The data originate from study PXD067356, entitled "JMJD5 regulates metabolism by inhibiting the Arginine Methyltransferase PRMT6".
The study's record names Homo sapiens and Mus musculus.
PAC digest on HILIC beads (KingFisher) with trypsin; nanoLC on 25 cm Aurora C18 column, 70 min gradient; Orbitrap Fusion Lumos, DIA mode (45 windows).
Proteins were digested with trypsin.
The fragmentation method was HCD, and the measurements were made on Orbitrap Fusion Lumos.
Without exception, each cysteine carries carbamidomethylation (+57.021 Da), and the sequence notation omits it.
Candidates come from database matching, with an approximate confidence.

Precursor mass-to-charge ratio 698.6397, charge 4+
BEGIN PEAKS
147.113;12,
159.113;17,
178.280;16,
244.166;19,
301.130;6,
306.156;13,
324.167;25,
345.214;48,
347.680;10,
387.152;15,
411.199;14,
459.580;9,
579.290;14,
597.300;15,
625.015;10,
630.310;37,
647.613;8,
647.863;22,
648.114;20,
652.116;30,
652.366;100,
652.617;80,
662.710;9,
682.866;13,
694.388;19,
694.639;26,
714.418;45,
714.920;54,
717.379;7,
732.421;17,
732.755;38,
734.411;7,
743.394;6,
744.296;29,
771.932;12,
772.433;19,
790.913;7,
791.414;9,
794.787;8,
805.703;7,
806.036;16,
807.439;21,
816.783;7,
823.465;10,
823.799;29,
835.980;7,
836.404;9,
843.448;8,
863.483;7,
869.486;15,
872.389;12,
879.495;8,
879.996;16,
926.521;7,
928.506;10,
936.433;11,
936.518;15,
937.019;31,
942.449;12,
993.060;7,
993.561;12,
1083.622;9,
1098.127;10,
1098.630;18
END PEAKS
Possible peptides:
1. SVHSSVPLLNSKDPIDRIIEFVPTK: 99%
Mods: none
Error: +0.6 ppm
Share of listed intensity explained: 54%
Cleavages seen: 14 of 24
Observed mass: 2790.530 Da
Fragment ions:
BEGIN PEAKS
147.113;12 <y1+>,
159.113;17 <a2+>,
178.280;16 <unassigned>,
244.166;19 <unassigned>,
301.130;6 <unassigned>,
306.156;13 <b3-H2O+>,
324.167;25 <b3+>,
345.214;48 <y3+>,
347.680;10 <b7++>,
387.152;15 <unassigned>,
411.199;14 <b4+>,
459.580;9 <unassigned>,
579.290;14 <b6-H2O+>,
597.300;15 <b6+>,
625.015;10 <unassigned>,
630.310;37 <unassigned>,
647.613;8 <unassigned>,
647.863;22 <unassigned>,
648.114;20 <unassigned>,
652.116;30 <y23++++>,
652.366;100 <unassigned>,
652.617;80 <unassigned>,
662.710;9 <unassigned>,
682.866;13 <b13++>,
694.388;19 <precursor-NH3++++>,
694.639;26 <precursor-NH3++++ isotope>,
714.418;45 <y12++>,
714.920;54 <y12++ isotope>,
717.379;7 <unassigned>,
732.421;17 <y19+++>,
732.755;38 <y19+++ isotope>,
734.411;7 <b20+++>,
743.394;6 <unassigned>,
744.296;29 <unassigned>,
771.932;12 <y13++>,
772.433;19 <y13++ isotope>,
790.913;7 <unassigned>,
791.414;9 <unassigned>,
794.787;8 <unassigned>,
805.703;7 <unassigned>,
806.036;16 <unassigned>,
807.439;21 <b8+>,
816.783;7 <unassigned>,
823.465;10 <y22+++>,
823.799;29 <y22+++ isotope>,
835.980;7 <y14++>,
836.404;9 <unassigned>,
843.448;8 <unassigned>,
863.483;7 <unassigned>,
869.486;15 <unassigned>,
872.389;12 <unassigned>,
879.495;8 <y15++>,
879.996;16 <y15++ isotope>,
926.521;7 <unassigned>,
928.506;10 <unassigned>,
936.433;11 <unassigned>,
936.518;15 <y16++>,
937.019;31 <y16++ isotope>,
942.449;12 <unassigned>,
993.060;7 <y17++>,
993.561;12 <y17++ isotope>,
1083.622;9 <unassigned>,
1098.127;10 <y19++>,
1098.630;18 <y19++ isotope>
END PEAKS